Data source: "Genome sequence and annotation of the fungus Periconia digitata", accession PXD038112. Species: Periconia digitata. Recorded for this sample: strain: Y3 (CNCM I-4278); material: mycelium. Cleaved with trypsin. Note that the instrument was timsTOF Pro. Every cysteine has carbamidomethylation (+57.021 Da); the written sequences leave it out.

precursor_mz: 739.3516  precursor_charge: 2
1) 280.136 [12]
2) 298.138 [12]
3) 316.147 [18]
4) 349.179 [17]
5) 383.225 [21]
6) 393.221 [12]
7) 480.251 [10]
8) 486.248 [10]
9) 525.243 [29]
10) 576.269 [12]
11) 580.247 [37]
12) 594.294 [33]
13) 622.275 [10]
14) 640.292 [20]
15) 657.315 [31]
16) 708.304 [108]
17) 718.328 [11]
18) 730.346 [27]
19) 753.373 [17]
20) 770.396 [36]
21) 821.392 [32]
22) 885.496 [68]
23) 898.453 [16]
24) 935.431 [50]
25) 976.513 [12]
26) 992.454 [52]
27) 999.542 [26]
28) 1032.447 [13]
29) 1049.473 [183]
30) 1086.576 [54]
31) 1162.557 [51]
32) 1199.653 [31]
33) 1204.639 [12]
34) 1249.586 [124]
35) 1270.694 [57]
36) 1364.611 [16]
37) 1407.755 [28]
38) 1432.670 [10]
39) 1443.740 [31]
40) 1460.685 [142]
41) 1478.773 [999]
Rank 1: IDSLGGNIQCASSR
Match confidence: secure
Molecular formula: C58H100N20O23S | Bond coverage: 10 of 13 | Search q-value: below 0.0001 | Protein: Mitochondrial-processing peptidase subunit alpha (PDIGIT_LOCUS3208, A0A9W4XIX5) | Position in protein: 113-126 | Taxon: Periconia digitata | Precursor neutral mass: 1476.689 Da | Order not shown by the fragments: C10-A11, S12-R14
Ion assignments: [(1049.473, "y(10)"), (1249.586, "y(12)"), (708.304, "y(6)"), (992.454, "y(9)"), (1162.557, "y(11)"), (935.431, "y(8)"), (580.247, "y(5)"), (770.396, "b(8)"), (821.392, "y(7)"), (657.315, "b(7)"), (525.243, "y(10)²⁺"), (730.346, "precursor-H2O²⁺"), (640.292, "b(7)-NH3"), (316.147, "b(3)"), (753.373, "b(8)-NH3"), (349.179, "y(3)"), (898.453, "b(9)"), (1364.611, "y(13)"), (1032.447, "y(10)-NH3"), (298.138, "b(3)-H2O"), (486.248, "b(5)")]